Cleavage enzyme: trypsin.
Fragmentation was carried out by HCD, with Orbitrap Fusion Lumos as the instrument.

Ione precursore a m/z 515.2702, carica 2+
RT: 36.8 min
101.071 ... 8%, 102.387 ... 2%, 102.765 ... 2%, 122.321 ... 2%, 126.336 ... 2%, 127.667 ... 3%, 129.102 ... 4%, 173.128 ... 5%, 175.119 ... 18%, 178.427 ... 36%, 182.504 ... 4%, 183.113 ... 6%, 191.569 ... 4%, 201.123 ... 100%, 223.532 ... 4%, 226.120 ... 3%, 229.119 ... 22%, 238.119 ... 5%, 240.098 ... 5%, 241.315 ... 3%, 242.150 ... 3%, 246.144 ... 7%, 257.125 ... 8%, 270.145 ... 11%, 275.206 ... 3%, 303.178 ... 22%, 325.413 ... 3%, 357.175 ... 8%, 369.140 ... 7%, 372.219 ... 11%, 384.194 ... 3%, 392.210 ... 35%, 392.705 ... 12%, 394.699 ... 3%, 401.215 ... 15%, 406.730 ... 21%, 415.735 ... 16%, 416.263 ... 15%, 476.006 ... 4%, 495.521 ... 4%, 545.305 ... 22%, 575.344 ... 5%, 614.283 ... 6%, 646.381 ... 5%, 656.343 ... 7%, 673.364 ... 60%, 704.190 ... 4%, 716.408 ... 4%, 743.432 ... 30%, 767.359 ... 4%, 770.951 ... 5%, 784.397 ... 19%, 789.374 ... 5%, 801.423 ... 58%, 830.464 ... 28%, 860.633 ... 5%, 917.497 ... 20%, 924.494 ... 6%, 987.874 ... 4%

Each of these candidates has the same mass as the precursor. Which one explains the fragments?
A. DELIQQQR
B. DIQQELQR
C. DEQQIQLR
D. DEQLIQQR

Answer B: DIQQELQR.

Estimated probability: 0.99
Fragment ions: 175.12 -> y_1 +R; 303.18 -> y_2 +Q; 416.26 -> y_3 +L; 545.31 -> y_4 +E; 673.36 -> y_5 +Q; 801.42 -> y_6 +Q; 401.22 -> y_6^2; 229.12 -> b_2 +DI; 357.18 -> b_3 +Q; 614.28 -> b_5 +QE; 656.34 -> y_5-17; 784.40 -> y_6-17; 392.21 -> y_6-18^2; 392.71 -> y_6-17^2; 201.12 -> a_2; 242.15 -> int IQ; 257.13 -> int QQ; 101.07 -> immonium Q